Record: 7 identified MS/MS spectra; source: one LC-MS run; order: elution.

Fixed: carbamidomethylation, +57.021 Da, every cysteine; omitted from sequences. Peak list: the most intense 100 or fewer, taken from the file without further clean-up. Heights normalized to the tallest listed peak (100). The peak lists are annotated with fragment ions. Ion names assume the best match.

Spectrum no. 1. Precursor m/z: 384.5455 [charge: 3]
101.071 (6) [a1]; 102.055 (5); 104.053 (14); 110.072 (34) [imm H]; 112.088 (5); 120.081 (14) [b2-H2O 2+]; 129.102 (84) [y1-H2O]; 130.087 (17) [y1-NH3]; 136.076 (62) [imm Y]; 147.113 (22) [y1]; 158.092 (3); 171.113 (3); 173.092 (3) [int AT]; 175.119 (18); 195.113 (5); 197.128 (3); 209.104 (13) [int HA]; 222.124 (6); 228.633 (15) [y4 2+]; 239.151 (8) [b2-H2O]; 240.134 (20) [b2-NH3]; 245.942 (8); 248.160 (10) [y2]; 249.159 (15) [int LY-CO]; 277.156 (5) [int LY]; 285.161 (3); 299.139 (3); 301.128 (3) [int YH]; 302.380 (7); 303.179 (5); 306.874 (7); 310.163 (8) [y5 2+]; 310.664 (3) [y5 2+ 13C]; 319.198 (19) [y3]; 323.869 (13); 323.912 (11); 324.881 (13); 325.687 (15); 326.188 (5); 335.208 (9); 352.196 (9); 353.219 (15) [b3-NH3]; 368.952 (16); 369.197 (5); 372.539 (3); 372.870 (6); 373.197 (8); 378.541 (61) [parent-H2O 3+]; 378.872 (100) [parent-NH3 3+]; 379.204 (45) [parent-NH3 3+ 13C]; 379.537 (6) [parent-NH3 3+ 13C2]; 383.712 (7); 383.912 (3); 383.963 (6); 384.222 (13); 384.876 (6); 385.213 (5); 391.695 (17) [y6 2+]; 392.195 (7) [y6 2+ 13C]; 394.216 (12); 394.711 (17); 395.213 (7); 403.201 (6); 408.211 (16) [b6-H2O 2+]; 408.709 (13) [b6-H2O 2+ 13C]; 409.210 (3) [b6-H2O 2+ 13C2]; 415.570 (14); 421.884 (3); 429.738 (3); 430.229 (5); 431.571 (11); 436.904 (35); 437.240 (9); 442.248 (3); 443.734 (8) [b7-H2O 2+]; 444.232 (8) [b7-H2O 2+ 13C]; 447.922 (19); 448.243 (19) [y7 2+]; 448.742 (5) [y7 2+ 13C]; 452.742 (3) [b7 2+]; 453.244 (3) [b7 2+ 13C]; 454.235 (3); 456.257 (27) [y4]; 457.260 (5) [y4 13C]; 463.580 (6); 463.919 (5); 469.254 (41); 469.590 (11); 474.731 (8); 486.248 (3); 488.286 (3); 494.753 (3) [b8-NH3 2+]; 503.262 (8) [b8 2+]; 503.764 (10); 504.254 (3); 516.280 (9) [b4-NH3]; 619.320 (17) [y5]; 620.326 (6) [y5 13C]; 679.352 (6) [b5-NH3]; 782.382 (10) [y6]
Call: QKLYYHATK 0.99
Protein's organism: Homo sapiens
Observed mass: 1150.615 Da
Stretches of unproven order: Q1-K2

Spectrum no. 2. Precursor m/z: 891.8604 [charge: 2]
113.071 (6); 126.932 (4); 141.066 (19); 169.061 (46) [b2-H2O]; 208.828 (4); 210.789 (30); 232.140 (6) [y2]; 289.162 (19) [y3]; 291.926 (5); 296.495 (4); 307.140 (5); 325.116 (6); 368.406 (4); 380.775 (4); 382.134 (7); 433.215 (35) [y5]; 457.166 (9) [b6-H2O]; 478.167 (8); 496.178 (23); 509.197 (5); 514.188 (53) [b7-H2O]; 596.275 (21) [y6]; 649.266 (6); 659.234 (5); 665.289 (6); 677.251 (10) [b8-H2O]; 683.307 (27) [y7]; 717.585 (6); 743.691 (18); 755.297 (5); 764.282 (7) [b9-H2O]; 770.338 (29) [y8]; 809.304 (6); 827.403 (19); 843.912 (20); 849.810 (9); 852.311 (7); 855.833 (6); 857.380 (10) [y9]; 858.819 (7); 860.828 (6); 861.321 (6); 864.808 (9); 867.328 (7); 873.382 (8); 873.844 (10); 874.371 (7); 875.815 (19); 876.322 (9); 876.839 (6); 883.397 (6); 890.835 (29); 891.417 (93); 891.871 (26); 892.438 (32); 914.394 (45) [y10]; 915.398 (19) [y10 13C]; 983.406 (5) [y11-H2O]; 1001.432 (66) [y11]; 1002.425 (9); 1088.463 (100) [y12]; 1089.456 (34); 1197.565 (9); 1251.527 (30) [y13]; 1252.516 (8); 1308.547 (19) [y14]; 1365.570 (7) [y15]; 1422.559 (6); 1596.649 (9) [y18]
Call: [+42.0106]-GSSSGGGYSSGSSSYGSGGR 0.99
Protein's organism: Homo sapiens
Observed mass: 1781.706 Da
Stretches of unproven order: G1-S2, S3-G5, G16-S17, G19-R20

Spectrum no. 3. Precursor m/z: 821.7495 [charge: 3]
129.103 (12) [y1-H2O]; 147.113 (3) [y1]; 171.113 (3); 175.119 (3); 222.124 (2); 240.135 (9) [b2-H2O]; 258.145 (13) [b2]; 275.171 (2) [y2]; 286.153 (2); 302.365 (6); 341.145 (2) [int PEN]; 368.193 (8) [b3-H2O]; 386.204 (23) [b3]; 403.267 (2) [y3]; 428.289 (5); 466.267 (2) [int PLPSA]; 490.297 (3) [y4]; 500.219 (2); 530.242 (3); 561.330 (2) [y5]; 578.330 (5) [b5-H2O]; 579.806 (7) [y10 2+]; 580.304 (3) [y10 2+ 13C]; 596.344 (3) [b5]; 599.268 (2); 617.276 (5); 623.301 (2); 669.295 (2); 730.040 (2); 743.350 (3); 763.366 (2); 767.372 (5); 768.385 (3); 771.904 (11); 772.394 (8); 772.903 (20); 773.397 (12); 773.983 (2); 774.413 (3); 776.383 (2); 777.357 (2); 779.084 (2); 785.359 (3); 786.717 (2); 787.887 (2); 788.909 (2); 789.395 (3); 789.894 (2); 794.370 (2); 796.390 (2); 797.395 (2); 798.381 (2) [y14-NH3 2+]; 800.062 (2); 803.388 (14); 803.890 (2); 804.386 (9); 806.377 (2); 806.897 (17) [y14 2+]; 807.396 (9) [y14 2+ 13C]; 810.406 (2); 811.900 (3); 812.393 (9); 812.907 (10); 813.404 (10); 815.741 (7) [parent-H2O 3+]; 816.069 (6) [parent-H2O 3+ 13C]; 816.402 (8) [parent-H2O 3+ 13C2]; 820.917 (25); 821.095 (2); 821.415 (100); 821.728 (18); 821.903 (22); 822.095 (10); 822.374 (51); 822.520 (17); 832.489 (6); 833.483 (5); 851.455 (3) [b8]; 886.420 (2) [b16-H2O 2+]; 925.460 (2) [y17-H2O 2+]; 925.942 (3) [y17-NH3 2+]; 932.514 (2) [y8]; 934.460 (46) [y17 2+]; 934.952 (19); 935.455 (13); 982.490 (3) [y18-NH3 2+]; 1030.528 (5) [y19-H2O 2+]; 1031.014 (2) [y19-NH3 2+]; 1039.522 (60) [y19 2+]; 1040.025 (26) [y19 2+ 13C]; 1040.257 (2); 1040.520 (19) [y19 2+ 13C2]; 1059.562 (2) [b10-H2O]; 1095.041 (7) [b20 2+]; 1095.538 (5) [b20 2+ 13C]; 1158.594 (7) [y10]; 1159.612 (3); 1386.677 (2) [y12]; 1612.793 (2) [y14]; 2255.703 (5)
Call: [+42.0106]-SKQPLPSAPENNPEEELASKQK 0.99
Protein's organism: Homo sapiens
Observed mass: 2462.227 Da
Stretches of unproven order: S1-K2, P4-L5, P6-A8, P9-E10, P13-E14, E15-L17

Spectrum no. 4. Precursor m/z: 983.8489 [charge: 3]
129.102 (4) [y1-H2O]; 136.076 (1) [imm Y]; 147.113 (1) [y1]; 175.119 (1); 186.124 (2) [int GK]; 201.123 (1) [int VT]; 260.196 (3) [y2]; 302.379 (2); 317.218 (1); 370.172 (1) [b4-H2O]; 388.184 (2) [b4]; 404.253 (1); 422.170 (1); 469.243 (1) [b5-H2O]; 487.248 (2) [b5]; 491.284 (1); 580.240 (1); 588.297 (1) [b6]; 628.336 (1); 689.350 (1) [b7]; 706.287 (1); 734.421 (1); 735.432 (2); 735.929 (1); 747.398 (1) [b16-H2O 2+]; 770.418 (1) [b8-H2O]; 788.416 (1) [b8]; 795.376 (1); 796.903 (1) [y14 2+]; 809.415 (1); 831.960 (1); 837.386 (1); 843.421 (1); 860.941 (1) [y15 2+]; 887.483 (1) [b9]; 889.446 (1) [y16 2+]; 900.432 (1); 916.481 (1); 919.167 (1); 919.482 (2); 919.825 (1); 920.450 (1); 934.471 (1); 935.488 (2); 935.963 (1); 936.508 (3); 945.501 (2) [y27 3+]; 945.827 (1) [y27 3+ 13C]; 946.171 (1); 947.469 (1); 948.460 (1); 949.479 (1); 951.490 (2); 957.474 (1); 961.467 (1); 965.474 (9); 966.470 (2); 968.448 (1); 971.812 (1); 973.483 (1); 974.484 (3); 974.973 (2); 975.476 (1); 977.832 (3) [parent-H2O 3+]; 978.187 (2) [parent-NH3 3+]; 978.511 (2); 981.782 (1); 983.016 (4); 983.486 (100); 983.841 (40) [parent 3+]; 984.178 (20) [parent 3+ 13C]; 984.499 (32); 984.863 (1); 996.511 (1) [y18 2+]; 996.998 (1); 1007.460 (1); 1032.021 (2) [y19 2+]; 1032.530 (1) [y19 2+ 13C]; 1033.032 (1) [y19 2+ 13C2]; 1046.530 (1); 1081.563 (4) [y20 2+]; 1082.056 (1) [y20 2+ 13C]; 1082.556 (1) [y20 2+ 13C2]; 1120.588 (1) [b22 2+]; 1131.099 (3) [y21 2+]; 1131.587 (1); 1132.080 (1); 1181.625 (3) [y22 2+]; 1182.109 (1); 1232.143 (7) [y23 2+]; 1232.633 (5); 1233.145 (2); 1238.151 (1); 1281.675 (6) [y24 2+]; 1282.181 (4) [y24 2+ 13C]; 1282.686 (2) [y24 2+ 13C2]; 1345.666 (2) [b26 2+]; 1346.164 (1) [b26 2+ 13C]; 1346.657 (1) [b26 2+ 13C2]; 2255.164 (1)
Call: DSGKVTTVVATLGQGPERSQEVAYTDIK 0.90
Protein's organism: Homo sapiens
Observed mass: 2948.525 Da
Stretches of unproven order: S2-K4, T11-L12, G15-V22, A23-D26

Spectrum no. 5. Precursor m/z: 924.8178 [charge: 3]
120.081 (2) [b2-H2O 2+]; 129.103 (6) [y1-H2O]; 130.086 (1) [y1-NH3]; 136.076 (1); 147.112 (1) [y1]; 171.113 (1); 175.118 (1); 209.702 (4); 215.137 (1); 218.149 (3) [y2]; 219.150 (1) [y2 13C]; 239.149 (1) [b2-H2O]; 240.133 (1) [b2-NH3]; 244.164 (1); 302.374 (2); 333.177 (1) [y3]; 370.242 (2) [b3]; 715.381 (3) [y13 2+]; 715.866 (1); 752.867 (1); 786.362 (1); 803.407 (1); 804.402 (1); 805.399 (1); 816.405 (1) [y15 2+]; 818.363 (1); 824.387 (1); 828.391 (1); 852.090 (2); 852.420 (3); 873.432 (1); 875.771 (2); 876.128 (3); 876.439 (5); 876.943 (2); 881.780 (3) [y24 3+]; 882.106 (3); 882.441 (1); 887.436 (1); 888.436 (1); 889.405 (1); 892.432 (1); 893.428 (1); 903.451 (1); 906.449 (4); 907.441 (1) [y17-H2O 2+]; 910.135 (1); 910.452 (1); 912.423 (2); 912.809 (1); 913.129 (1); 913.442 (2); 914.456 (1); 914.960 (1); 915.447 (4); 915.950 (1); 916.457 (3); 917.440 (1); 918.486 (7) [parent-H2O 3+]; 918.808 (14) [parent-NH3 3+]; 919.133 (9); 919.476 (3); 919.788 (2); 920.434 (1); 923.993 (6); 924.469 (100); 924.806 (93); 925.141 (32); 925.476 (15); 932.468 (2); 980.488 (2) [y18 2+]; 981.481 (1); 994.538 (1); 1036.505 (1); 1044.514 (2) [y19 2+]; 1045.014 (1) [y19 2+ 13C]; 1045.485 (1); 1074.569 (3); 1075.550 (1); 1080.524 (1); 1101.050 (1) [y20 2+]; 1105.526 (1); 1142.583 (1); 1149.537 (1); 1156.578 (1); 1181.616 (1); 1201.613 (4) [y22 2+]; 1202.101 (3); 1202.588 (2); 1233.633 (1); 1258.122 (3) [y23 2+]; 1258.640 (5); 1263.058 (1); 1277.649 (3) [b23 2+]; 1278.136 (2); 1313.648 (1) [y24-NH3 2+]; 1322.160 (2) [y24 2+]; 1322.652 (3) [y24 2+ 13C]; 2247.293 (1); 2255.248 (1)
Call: KQISNLQQSISDAEQRGENALKDAK as its M+1 isotope 0.90
Protein's organism: Homo sapiens
Observed mass: 2771.432 Da (M+1 peak)
Stretches of unproven order: S4-N5, Q8-I10, S11-D12, A13-K22

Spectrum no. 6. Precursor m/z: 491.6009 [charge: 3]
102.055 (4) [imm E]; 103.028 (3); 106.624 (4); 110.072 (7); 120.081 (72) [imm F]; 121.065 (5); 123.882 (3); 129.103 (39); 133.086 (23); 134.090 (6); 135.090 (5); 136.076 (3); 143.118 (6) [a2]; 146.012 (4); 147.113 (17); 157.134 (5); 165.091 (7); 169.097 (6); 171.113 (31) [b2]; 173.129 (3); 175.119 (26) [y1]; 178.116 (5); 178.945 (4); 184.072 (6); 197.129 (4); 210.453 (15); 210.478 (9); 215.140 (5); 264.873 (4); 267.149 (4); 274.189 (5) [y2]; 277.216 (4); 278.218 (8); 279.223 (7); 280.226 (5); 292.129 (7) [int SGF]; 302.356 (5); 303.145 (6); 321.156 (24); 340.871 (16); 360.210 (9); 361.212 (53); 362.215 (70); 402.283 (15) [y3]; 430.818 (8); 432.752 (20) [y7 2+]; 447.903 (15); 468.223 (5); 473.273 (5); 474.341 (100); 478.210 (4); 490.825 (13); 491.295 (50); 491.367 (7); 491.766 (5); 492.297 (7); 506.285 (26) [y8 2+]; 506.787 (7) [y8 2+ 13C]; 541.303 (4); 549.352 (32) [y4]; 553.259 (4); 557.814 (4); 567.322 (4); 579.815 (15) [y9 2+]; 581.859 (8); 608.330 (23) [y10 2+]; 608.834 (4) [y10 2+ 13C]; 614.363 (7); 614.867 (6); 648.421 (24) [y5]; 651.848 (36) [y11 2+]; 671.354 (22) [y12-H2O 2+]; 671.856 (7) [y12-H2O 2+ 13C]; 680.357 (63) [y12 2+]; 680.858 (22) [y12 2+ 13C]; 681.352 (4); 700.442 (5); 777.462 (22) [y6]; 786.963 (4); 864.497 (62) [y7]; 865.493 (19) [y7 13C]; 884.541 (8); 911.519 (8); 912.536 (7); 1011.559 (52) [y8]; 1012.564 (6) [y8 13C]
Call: IGSGFFSEVFKVR 0.99
Protein's organism: Homo sapiens
Observed mass: 1471.781 Da
Stretches of unproven order: none

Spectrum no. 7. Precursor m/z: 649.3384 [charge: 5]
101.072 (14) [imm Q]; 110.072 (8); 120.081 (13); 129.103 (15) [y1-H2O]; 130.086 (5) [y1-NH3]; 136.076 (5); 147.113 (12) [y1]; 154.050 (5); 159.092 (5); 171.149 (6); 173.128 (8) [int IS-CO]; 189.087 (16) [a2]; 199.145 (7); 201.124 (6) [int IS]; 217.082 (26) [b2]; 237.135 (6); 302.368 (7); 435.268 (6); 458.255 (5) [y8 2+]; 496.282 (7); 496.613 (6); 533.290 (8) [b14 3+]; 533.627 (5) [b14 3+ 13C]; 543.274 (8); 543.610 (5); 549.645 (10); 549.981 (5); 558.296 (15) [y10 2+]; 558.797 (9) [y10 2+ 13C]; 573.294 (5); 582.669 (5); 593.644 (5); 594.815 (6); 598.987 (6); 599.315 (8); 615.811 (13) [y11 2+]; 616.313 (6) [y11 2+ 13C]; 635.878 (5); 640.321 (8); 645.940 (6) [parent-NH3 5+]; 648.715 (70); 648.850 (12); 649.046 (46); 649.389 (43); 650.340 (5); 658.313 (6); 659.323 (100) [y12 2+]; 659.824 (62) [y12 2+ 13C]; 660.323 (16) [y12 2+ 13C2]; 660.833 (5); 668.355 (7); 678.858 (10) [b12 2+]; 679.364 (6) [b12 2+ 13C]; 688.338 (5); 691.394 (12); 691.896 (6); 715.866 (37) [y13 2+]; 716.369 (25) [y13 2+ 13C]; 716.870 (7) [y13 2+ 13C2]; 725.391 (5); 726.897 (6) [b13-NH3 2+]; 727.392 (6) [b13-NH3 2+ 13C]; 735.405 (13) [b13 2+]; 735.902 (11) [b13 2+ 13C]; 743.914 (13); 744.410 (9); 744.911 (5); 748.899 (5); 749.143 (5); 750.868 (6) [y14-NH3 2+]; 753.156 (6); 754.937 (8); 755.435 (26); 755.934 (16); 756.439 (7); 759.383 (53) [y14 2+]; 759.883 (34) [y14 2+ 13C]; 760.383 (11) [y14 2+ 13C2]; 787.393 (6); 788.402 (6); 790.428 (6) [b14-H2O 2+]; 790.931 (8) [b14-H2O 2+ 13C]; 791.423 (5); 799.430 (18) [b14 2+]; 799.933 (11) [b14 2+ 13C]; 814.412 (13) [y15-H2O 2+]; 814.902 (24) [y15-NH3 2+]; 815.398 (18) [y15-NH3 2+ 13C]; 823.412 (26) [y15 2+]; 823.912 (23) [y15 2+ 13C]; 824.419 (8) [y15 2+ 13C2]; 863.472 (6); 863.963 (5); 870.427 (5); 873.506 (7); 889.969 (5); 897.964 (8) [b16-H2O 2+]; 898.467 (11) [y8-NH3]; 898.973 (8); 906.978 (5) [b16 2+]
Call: SEIDNVKKQISNLQQSISDAEQRGENALK 0.90
Protein's organism: Homo sapiens
Observed mass: 3241.656 Da
Stretches of unproven order: S1-E2, I3-N12, A20-E21, Q22-L28

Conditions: The sample was sourced from Homo sapiens. Recorded for this sample: material: cultured breast cancer cells. The protease here was trypsin. The experiment used HCD for fragmentation.